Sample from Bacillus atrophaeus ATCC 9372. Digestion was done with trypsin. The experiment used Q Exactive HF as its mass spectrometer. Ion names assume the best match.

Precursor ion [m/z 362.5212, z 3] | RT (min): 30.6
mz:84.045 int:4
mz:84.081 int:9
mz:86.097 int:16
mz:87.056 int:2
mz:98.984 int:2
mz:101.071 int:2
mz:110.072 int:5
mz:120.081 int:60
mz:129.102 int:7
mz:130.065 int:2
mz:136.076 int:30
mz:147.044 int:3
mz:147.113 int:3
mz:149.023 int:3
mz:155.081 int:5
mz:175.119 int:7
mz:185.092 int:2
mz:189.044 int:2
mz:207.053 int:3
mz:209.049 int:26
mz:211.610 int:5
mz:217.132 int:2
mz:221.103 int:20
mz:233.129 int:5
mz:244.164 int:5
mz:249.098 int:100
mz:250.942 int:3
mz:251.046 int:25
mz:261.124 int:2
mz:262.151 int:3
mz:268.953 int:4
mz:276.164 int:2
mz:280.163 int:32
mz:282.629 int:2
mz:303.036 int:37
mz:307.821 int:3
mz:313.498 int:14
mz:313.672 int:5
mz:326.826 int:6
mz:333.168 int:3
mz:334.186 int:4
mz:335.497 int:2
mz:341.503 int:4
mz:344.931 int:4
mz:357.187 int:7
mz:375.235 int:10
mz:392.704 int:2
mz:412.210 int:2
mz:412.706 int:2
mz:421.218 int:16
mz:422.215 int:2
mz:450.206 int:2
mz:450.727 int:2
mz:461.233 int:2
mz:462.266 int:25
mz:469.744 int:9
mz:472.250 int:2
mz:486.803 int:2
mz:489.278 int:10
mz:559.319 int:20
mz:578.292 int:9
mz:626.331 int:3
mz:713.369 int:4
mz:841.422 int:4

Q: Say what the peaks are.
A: 120.081: imm F | 421.218: y8++ | 86.097: imm L/I | 313.498: y9+++ | 375.235: y3 | 489.278: y4 | 469.744: y9++ | 357.187: y6++ | 175.119: y1 | 313.672: y5++ | 110.072: imm H | 713.369: y6 | 841.422: y8 | 626.331: y5 | 262.151: y2 | 472.250: y4-NH3 | 450.206: internal PGASH | 412.210: y8-H2O++ | 392.704: y7++ | 217.132: a2 | 87.056: imm N | 461.233: y9-NH3++ | 412.706: b8++

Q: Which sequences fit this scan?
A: FPGASHNLSR
Match probability: 0.99